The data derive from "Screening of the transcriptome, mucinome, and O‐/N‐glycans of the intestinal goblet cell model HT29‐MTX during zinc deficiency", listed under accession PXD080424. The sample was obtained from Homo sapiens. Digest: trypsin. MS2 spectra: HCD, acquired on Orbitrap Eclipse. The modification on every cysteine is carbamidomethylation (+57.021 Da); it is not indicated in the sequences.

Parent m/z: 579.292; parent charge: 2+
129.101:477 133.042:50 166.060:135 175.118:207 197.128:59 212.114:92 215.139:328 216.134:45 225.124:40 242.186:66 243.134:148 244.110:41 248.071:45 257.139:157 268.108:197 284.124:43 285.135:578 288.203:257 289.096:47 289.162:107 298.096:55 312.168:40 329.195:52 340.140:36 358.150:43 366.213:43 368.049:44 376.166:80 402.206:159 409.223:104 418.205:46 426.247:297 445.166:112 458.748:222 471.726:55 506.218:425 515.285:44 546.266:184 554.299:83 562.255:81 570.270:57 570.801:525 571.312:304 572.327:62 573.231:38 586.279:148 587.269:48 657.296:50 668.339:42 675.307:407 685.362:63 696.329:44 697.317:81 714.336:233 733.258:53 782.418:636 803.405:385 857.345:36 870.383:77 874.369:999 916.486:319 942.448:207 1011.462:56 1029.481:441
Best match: KSCPNPGEIR
Probability correct: 0.99
Close rivals: none
PTMs: only the fixed ones; Theoretical neutral mass: 1156.5659 Da; Explained intensity: 26%; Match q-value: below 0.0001; Source protein: Complement decay-accelerating factor (CD55, P08174); Residues: 161-170; Species: Homo sapiens; Residues the ladder does not order: P6-E8
Annotation:
129.101 477 ?
133.042 50 C(cam) immonium
166.060 135 ?
175.118 207 y1
197.128 59 ?
212.114 92 ?
215.139 328 ?
216.134 45 b2
225.124 40 ?
242.186 66 ?
243.134 148 ?
244.110 41 ?
248.071 45 ?
257.139 157 ?
268.108 197 ?
284.124 43 int(PGE)
285.135 578 ?
288.203 257 y2
289.096 47 ?
289.162 107 ?
298.096 55 ?
312.168 40 ?
329.195 52 ?
340.140 36 ?
358.150 43 b3-H2O
366.213 43 ?
368.049 44 ?
376.166 80 b3
402.206 159 ?
409.223 104 ?
418.205 46 ?
426.247 297 ?
445.166 112 ?
458.748 222 ?
471.726 55 y8++
506.218 425 ?
515.285 44 ?
546.266 184 ?
554.299 83 y5-NH3
562.255 81 ?
570.270 57 ?
570.801 525 ?
571.312 304 y5
572.327 62 ?
573.231 38 ?
586.279 148 ?
587.269 48 b5
657.296 50 ?
668.339 42 y6-NH3
675.307 407 ?
685.362 63 y6
696.329 44 ?
697.317 81 ?
714.336 233 ?
733.258 53 ?
782.418 636 y7
803.405 385 ?
857.345 36 ?
870.383 77 b8
874.369 999 ?
916.486 319 ?
942.448 207 y8
1011.462 56 y9-H2O
1029.481 441 y9
Likely also present: FHCQCPPGR [z=2] - b2 (285.135) | y3 (329.195) | y4 (426.247) | b3 (445.166) | y5 (586.279) | y6 (714.336) | b5 (733.258) | y7 (874.369)